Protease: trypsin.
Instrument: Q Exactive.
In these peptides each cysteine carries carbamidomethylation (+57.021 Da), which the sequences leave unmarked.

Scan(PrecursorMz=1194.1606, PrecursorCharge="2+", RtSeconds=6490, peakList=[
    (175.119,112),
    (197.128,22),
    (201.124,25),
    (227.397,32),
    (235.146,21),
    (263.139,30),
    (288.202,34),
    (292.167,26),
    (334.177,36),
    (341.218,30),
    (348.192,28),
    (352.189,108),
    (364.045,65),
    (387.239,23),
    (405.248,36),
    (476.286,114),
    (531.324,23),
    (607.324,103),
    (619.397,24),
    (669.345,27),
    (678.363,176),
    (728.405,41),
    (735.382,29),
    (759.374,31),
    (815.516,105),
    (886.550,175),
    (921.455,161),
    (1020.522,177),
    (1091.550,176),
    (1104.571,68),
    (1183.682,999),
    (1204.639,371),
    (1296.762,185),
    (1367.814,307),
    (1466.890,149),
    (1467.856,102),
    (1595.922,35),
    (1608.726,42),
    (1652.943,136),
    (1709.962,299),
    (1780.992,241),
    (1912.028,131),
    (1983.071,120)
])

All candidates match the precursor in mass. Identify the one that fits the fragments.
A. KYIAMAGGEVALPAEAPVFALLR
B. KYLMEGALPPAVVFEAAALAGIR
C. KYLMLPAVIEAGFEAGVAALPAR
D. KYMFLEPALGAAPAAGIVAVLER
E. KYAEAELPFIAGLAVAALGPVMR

A, peptide KYIAMAGGEVALPAEAPVFALLR.

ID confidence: 99%
Explained peaks: 175.119 y1 | 197.128 int PV | 288.202 y2 | 292.167 b2 | 348.192 int YIA | 387.239 b3-H2O | 405.248 b3 | 476.286 b4 | 607.324 b5 | 619.397 y5 | 678.363 b6 | 735.382 b7 | 815.516 y7 | 886.550 y8 | 921.455 b9 | 1020.522 b10 | 1091.550 b11 | 1183.682 y11 | 1204.639 b12 | 1296.762 y12 | 1367.814 y13 | 1466.890 y14 | 1595.922 y15 | 1652.943 y16 | 1709.962 y17 | 1780.992 y18 | 1912.028 y19 | 1983.071 y20